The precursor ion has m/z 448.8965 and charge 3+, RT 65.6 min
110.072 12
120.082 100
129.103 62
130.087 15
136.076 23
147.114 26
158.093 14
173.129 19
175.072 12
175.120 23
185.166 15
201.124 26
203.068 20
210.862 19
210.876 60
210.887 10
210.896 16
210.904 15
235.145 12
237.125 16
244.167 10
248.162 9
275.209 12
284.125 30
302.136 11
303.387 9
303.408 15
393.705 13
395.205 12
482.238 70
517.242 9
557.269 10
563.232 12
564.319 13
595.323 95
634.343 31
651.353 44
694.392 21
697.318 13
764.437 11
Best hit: FGM(+15.99)GATLSGTMKK
Confidence in the match: 90%
Modifications: oxidation on M3
Formula: C57H97N15O18S2
Error: +7.4 ppm
Intensity explained: 31%
Measured neutral mass: 1343.668 Da
Residues whose order the peaks leave open: F1-T6, G9-M11
Marked peaks: 120.082 [imm. F], 129.103 [y1-H2O], 130.087 [y1-NH3], 147.114 [y1], 275.209 [y2], 517.242 [b6-CH4SO], 563.232 [b6-H2O], 564.319 [y5], 651.353 [y6], 764.437 [y7]
Likely co-fragmented peptide: DSVISGYR (2+, m/z 448.73): 175.120 [y1], 203.068 [b2], 302.136 [b3], 395.205 [y3], 482.238 [y4], 595.323 [y5], 694.392 [y6]

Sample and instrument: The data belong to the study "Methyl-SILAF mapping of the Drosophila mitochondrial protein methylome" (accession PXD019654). The biological source of the sample is Drosophila melanogaster. Proteolysis was carried out with trypsin. Peptide fragmentation: HCD.